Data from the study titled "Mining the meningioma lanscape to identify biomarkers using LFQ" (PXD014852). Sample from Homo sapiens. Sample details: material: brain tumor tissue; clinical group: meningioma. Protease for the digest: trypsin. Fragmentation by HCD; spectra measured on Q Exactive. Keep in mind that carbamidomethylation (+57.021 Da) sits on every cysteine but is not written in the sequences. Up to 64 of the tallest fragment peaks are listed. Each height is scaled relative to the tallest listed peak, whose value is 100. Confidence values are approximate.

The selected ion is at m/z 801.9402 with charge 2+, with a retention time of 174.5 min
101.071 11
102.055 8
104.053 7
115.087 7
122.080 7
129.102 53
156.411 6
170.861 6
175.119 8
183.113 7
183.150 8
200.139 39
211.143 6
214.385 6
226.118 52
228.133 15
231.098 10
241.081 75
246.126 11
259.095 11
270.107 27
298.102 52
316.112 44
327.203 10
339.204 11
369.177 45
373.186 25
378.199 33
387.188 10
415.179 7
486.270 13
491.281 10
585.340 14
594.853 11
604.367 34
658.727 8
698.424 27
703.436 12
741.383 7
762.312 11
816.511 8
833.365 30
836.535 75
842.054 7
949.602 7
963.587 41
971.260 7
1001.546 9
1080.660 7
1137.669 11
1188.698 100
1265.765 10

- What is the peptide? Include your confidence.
  1. EEGVPQFLVLISSGK - 0.99

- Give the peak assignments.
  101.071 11 immonium Q
102.055 8 a1
104.053 7 unknown
115.087 7 unknown
122.080 7 unknown
129.102 53 y1-H2O
156.411 6 unknown
170.861 6 unknown
175.119 8 unknown
183.113 7 unknown
183.150 8 unknown
200.139 39 unknown
211.143 6 unknown
214.385 6 unknown
226.118 52 int PQ
228.133 15 unknown
231.098 10 a2
241.081 75 b2-H2O
246.126 11 unknown
259.095 11 b2
270.107 27 unknown
298.102 52 b3-H2O
316.112 44 b3
327.203 10 unknown
339.204 11 unknown
369.177 45 unknown
373.186 25 int PQF
378.199 33 y4
387.188 10 a4
415.179 7 b4
486.270 13 int PQFL
491.281 10 y5
585.340 14 int PQFLV
594.853 11 y11++
604.367 34 y6
658.727 8 unknown
698.424 27 int PQFLVL
703.436 12 y7
741.383 7 unknown
762.312 11 unknown
816.511 8 y8
833.365 30 unknown
836.535 75 unknown
842.054 7 unknown
949.602 7 unknown
963.587 41 y9
971.260 7 unknown
1001.546 9 unknown
1080.660 7 unknown
1137.669 11 unknown
1188.698 100 y11
1265.765 10 unknown

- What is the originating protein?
  Collagen alpha-3(VI) chain (COL6A3, P12111), residues 1333 to 1347.

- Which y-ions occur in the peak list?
  y4, y5, y6, y7, y8, y9 and y11.